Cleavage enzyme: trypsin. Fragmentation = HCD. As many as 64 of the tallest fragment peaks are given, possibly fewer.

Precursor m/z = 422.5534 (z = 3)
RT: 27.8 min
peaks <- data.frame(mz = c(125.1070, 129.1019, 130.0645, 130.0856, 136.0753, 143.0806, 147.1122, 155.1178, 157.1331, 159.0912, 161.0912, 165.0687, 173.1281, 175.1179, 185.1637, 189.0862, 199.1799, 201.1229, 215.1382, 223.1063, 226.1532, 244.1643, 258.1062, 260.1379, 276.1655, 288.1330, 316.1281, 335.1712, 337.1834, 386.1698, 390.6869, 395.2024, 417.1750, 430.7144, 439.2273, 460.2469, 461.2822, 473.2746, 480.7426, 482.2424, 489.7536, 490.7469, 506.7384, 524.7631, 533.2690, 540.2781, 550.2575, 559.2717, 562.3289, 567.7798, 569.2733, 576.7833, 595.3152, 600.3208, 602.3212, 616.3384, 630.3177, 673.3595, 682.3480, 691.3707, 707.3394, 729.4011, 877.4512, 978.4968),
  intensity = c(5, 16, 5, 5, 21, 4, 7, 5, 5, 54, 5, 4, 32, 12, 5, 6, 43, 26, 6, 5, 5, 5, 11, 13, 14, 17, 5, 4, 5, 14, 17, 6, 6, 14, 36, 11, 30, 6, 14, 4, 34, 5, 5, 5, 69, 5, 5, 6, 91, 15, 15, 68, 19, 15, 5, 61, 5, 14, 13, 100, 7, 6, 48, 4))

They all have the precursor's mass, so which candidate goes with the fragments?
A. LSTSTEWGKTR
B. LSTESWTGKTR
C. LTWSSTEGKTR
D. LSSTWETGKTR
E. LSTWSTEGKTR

Answer: D
For the b and y ions, the match counts are 8 for A, 7 for B, 6 for C, 12 for D and 7 for E.

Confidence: 99%
Peaks accounted for: {"immonium W": 159.0912, "internal ST-CO": 161.0912, "a2": 173.1281, "y1": 175.1179, "internal ST": 189.0862, "b2": 201.1229, "internal TW-CO": 260.1379, "y2": 276.1655, "internal TW": 288.1330, "internal WE": 316.1281, "y6-H2O++": 337.1834, "internal TWE": 417.1750, "y7-NH3++": 430.7144, "y7++": 439.2273, "y4": 461.2822, "y8-H2O++": 480.7426, "y8++": 489.7536, "y9++": 533.2690, "y5": 562.3289, "y10-H2O++": 567.7798, "y10++": 576.7833, "y6-H2O": 673.3595, "y6": 691.3707, "y7": 877.4512, "y8": 978.4968}